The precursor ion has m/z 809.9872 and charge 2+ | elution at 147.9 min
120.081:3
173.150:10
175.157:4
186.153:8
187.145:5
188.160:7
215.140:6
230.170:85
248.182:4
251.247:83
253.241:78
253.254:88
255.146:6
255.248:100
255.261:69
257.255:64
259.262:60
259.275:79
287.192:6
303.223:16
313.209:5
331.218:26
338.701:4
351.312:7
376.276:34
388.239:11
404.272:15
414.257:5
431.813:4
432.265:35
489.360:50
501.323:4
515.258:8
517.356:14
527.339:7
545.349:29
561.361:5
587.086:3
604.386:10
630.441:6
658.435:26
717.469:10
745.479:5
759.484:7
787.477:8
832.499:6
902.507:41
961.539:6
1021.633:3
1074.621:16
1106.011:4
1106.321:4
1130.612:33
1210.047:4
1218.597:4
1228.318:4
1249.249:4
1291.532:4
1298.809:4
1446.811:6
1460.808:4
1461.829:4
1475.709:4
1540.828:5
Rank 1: [TMT6plex]-TTILEDIDIK[TMT6plex] (99%)
Mods: a TMT 6/10/11-plex tag on the N-terminus and a TMT 6/10/11-plex tag on K10; Elemental formula: C67[13C]8H129N13[15N]2O23; Theoretical neutral mass: 1617.9595 Da; Error: +0.2 ppm; Share of listed intensity explained: 38%; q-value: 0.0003; Protein: Vitellogenin domain-containing protein (MGAL_10B060088, A0A8B6F476); Order not shown by the fragments: none
Fragment annotation:
230.170  intact tag
489.360  y2
902.507  b6
432.265  b2
376.276  y1
1130.612  b8
545.349  b3
658.435  b4
331.218  b1
303.223  a1
1074.621  y7
404.272  a2
517.356  a3
604.386  y3
717.469  y4
787.477  b5
759.484  a5
527.339  b3-H2O
832.499  y5
630.441  a4
961.539  y6
414.257  b2-H2O

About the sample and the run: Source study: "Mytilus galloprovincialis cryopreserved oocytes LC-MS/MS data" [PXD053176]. The analysed material came from Mytilus galloprovincialis. Experimental condition: material: oocytes; multiplexed conditions: seawater control, DMSO 1.5 M, ethylene glycol 1.5 M, each cryoprotectant with flash freezing or monitored slow freezing; fraction: 4. Proteins were cut into peptides with trypsin. Instrument of acquisition: LTQ Orbitrap Elite.